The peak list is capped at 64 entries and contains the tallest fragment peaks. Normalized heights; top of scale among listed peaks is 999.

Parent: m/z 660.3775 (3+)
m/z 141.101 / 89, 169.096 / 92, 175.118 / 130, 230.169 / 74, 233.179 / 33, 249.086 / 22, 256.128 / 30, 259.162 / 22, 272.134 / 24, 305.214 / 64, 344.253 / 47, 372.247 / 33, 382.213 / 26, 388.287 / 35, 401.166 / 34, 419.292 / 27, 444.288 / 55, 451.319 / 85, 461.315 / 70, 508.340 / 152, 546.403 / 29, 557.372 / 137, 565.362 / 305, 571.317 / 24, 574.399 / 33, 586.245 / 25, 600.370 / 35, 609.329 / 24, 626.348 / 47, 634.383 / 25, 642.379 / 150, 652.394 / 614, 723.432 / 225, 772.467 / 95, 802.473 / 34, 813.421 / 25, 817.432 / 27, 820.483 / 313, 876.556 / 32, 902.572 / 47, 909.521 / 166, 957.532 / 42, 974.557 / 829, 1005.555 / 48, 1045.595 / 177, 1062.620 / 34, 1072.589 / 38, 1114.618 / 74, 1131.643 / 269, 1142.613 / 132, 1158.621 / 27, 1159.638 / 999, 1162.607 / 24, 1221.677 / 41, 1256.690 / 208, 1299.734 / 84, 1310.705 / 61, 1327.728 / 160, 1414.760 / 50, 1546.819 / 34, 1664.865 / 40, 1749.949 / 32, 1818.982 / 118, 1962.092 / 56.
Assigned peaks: y1 at 451.319; y2 at 508.340; y3 at 565.362; y4 at 652.394; y5 at 723.432; y6 at 820.483; y8 at 1005.555; b1 at 461.315; b2 at 574.399; b6 at 974.557; b7 at 1045.595; b8 at 1159.638; b9 at 1256.690; b10 at 1327.728; b11 at 1414.760; y4-H2O at 634.383; y6-H2O at 802.473; b2-NH3 at 557.372; b6-NH3 at 957.532; b8-NH3 at 1142.613; b8-H2O 2+ at 571.317; b10-NH3 at 1310.705; a2 at 546.403; a8 at 1131.643; a10 at 1299.734; internal PA-CO at 141.101; internal PA at 169.096; internal PAS at 256.128; internal PSTD at 401.166; internal PSTDAN at 586.245; tag ion at 305.214
Leading candidate: [TMTpro]-RIPSTDANPASGGK[TMTpro], 99%
PTMs: a TMTpro tag on the N-terminus and a TMTpro tag on K14; Calculated mass: 1978.1093 Da; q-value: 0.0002; Protein match: Ras-related protein Rab-22A (Rab22a, P35285); Location: 165-178; Organism: Mus musculus; Precursor neutral mass: 1978.111 Da; Residues the ladder does not order: P3-D6

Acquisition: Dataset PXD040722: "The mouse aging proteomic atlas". Organism(s): Mus musculus. The sample: strain: C57BL/6J; genotype: wild type; mixed in run: ages 6, 15, 24 and 30 months. Protein cleavage by trypsin. Spectrometer: Orbitrap Fusion Lumos.